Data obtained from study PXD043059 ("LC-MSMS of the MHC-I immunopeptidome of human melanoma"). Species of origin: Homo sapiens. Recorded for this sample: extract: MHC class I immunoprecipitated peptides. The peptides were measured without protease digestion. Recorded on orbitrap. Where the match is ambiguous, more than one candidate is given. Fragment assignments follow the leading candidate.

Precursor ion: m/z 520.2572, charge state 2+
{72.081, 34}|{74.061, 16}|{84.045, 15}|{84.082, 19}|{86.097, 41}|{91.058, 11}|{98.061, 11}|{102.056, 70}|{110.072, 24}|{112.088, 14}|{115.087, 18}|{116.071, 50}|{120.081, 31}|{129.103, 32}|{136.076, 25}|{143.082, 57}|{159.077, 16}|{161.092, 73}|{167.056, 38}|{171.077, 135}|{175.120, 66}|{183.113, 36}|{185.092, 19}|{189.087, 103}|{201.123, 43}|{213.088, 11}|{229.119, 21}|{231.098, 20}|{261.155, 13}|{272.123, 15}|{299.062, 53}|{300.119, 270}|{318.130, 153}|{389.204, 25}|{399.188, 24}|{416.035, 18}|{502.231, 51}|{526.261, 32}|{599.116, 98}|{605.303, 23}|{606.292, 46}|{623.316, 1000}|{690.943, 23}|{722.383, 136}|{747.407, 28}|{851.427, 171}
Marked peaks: 623.316 y5; 300.119 b3-H2O; 851.427 y7; 318.130 b3; 722.383 y6; 171.077 b2-H2O; 189.087 b2; 161.092 a2; 102.056 imm. E; 175.120 y1; 606.292 y5-NH3; 201.123 int(EV-CO); 72.081 imm. V; 526.261 y4; 136.076 imm. Y; 399.188 b4-H2O; 605.303 y5-H2O; 229.119 int(EV); 231.098 int(TE); 185.092 int(PS); 74.061 imm. T; 84.045 imm. E-H2O; 112.088 imm. R-NH3; 213.088 int(TE-H2O)
Peptide call: STEVPSTYR (confidence 99%)
Chemical formula: C44H70N12O17
Calculated mass: 1038.4982 Da
Matched intensity: 78%
Bond coverage: 5 of 8
Protein: BAG family molecular chaperone regulator 4 (BAG4, O95429)
Protein's organism: Homo sapiens